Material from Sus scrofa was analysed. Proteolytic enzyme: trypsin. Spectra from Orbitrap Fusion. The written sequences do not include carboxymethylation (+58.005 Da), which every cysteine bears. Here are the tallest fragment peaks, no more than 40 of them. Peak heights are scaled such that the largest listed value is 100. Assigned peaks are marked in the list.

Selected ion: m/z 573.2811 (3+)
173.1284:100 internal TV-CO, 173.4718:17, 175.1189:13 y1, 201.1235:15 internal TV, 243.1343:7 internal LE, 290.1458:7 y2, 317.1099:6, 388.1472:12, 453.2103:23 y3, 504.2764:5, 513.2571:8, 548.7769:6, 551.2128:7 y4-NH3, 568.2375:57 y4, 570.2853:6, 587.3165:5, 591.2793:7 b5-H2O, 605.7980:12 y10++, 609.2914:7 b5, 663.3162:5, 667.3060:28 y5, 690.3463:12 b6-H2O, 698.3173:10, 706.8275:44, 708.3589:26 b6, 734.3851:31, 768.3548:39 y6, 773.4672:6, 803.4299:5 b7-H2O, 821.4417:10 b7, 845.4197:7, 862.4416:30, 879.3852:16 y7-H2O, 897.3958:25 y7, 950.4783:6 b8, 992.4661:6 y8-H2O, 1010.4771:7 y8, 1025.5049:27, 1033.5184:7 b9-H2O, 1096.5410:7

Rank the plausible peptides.
DKYTTVLETVDYDR 99%

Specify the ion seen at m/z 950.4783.
m/z 950.4783 is b8: the first 8 residues (DKYTTVLE), charge 1+.

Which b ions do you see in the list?
b5, b6, b7 and b8.

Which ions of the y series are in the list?
y1, y2, y3, y4, y5, y6, y7, y8 and y10.